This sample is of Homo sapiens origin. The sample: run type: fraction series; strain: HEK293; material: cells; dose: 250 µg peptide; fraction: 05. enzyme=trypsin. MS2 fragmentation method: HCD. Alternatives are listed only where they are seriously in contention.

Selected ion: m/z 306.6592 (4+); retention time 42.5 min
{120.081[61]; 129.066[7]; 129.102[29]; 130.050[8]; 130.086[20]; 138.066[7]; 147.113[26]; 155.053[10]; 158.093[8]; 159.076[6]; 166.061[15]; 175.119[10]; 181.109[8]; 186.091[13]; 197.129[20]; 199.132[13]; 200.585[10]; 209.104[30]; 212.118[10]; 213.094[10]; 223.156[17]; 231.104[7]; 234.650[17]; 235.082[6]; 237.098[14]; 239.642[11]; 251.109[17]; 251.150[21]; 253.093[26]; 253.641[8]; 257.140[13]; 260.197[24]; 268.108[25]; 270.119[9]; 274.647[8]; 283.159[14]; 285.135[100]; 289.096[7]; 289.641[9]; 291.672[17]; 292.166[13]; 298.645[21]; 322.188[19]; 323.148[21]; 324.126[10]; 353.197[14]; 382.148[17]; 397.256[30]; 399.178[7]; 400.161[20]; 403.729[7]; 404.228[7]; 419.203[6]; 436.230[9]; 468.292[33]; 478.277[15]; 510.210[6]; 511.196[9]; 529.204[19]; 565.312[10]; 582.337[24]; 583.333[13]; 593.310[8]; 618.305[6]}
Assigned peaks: 147.113 y(1) +K, 260.197 y(2) +I, 397.256 y(3) +H, 199.132 y(3) 2+, 468.292 y(4) +A, 234.650 y(4) 2+, 582.337 y(5) +N, 291.672 y(5) 2+, 285.135 b(2) +FH, 400.161 b(3) +N(+0.98), 200.585 b(3) 2+, 529.204 b(4) +E, 129.102 y(1)-H2O, 130.086 y(1)-NH3, 565.312 y(5)-NH3, 283.159 y(5)-NH3 2+, 403.729 y(7)-H2O 2+, 382.148 b(3)-H2O, 511.196 b(4)-H2O, 257.140 a(2), 181.109 int AH-CO, 209.104 int AH, 223.156 int HI-CO, 251.150 int HI, 253.093 int HN(+0.98), 322.188 int AHI, 323.148 int NAH, 436.230 int LNAH, 120.081 imm F, 404.228 y(7)-H2O 2+ M+1
Top hit: FHN(+0.98)ELNAHIK
Est. probability: 0.98
Other contenders: none found
Formula: C55H82N16O16 | Calculated monoisotopic mass: 1222.6095 Da | Precursor error: -1.4 ppm | Cleavages seen: 8 of 9 | Source protein: Nucleoprotein TPR (TPR, P12270) | Protein positions: 275-284 | Measured neutral mass: 1222.608 Da